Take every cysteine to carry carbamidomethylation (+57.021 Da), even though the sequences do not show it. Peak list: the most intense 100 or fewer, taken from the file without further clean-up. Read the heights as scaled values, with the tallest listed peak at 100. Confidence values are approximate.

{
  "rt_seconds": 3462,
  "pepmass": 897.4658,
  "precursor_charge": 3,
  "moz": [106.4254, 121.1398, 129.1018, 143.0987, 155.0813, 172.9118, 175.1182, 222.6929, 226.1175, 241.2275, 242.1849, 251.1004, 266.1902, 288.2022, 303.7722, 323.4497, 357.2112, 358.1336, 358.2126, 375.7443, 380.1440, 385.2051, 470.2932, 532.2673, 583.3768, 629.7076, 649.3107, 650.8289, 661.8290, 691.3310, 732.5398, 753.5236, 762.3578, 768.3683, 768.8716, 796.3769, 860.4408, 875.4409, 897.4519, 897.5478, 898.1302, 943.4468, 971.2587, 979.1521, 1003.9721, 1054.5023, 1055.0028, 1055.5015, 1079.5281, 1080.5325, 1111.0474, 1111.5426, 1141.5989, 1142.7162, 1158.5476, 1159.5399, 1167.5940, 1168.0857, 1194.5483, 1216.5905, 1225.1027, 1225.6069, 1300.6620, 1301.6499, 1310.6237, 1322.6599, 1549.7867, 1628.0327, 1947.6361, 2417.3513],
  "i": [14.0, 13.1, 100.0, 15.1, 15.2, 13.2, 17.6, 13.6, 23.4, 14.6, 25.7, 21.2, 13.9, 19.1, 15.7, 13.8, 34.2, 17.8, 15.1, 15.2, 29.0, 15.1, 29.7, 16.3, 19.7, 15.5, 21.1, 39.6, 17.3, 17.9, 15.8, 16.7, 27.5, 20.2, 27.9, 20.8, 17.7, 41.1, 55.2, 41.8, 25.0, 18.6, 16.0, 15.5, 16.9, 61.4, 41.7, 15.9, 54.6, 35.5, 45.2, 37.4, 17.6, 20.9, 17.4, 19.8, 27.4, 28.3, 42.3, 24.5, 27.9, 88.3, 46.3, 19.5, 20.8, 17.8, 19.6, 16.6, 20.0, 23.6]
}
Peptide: LKDIITNEVDLNKDGFLTEDEIR
Est. probability: 0.99
PTMs: none; Precursor error: -2.0 ppm; Share of listed intensity explained: 43%; Bonds covered: 14 of 22; Precursor neutral mass: 2689.376 Da; Residues whose order the peaks leave open: L1-K2, N7-D10, L11-N12, G15-F16, T18-E19, D20-E21
Interpreted peaks: 1054.5023 is y18++, 1079.5281 is y9, 1111.0474 is y19++, 1194.5483 is y10, 1055.0028 is y18++ M+1, 875.4409 is y7, 1111.5426 is y19++ M+1, 1080.5325 is y9 M+1, 357.2112 is b3, 470.2932 is b4, 1168.0857 is y20++ M+1, 1225.1027 is y21++, 762.3578 is y6, 1167.5940 is y20++, 242.1849 is b2, 1216.5905 is y21-NH3++, 583.3768 is b5, 1549.7867 is y13, 288.2022 is y2, 1322.6599 is y11, 175.1182 is y1, 1141.5989 is b10, 661.8290 is y11++, 1003.9721 is y17++, 532.2673 is y4, 1055.5015 is y18++ M+2, 358.2126 is b3 M+1

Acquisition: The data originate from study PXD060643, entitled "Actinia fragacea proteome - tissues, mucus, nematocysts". The sample was taken from Actinia fragacea. Protease: trypsin. MS instrument: Q Exactive HF.